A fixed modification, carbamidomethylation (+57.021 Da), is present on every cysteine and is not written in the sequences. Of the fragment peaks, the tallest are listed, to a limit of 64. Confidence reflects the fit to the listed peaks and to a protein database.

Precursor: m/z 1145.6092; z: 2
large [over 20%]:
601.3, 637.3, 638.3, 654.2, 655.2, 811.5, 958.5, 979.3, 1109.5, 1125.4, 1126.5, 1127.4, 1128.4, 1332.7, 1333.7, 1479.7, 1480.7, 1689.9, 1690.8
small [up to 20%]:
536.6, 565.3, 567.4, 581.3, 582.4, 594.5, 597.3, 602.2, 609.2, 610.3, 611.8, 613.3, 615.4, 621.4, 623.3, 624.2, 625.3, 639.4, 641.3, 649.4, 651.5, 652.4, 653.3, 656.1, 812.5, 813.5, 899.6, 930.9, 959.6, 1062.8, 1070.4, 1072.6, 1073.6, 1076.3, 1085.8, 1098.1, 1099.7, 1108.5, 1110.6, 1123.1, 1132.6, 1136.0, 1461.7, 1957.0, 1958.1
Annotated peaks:
- 601.3: y6
- 811.5: y8 +PL
- 958.5: y9 +F
- 1132.6: b10
- 1332.7: b12 +SL
- 1479.7: b13 +F
- 1689.9: b15 +PL
- 1957.0: b18 +PGL
- 581.3: b5-18
- 1461.7: b13-18
- 602.2: y6 13C
- 812.5: y8 13C
- 959.6: y9 13C
- 1333.7: b12 13C
- 1480.7: b13 13C
- 1690.8: b15 13C
- 1958.1: b18 13C
Proposed peptides: {"ALREEVESFASLFPLPGLPAF": "good"}
Molecular formula: C109H164N24O30
Calculated mass: 2289.2045 Da
Precursor mass error: -0.3 ppm
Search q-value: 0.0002
Taxon: Equus caballus

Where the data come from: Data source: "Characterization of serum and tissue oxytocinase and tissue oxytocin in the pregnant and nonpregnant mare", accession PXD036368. organism=Equus caballus. Tissue homogenized in RIPA buffer, SDS-PAGE, gel bands excised, in-gel trypsin digestion; nanoLC on PepMap C18 with a 60 min gradient, Orbitrap Fusion positive mode, DDA with CID ion-trap MS/MS. The enzyme used for digestion was trypsin. Acquisition instrument: Orbitrap Fusion. MS2 resolution: low (0.5 m/z tolerance).